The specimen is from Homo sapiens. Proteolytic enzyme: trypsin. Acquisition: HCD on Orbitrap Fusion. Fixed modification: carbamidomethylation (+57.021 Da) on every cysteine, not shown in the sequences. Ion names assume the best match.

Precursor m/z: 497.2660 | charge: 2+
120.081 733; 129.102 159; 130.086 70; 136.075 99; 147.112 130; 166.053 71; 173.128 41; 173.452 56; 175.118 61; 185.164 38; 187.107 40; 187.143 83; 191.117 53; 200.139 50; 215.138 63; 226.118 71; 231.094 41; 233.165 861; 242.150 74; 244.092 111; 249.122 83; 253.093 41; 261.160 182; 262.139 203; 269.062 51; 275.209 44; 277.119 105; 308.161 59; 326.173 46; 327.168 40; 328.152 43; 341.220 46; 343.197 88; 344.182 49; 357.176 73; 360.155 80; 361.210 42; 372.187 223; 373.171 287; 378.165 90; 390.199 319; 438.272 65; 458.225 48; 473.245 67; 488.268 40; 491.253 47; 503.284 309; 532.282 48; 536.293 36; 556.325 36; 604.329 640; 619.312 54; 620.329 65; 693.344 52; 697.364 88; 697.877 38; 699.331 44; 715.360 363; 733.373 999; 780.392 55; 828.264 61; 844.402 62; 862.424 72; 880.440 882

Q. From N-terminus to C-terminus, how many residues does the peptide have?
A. Its length is 8 residues.

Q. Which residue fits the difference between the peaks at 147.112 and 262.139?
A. That is a gap of 115.027, so it matches aspartate (D) (residue mass 115.027).

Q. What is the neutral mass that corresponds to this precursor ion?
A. That works out to 992.517 Da: (m/z − 1.00728) × 2.

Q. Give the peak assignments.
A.
- 147.11: y1 +K
- 262.14: y2 +D
- 503.28: y4 +LQ
- 733.37: y6 +ET
- 880.44: y7 +F
- 261.16: b2 +IF
- 390.20: b3 +E
- 491.25: b4 +T
- 604.33: b5 +L
- 129.10: y1-H2O
- 130.09: y1-NH3
- 373.17: y3-NH3
- 862.42: y7-H2O
- 372.19: b3-H2O
- 473.25: b4-H2O
- 715.36: b6-NH3
- 233.17: a2
- 488.27: prec-H2O^2+
- 187.14: TL-CO internal
- 215.14: TL internal
- 242.15: LQ internal
- 244.09: QD internal
- 249.12: FE-CO internal
- 277.12: FE internal
- 326.17: ETL-H2O internal
- 343.20: TLQ internal
- 344.18: ETL internal
- 357.18: LQD internal
- 360.16: FET-H2O internal
- 378.17: FET internal
- 458.23: TLQD internal
- 120.08: immonium F

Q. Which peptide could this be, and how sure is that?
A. IFETLQDK, 99%

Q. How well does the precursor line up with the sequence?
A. Expected m/z 497.2662; deviation -0.4 ppm.

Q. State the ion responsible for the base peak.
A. m/z 733.373 is identified as y6, representing the last 6 residues (ETLQDK), charge 1+.

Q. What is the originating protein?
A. Tuftelin-interacting protein 11 (TFIP11, Q9UBB9), residues 403 to 410.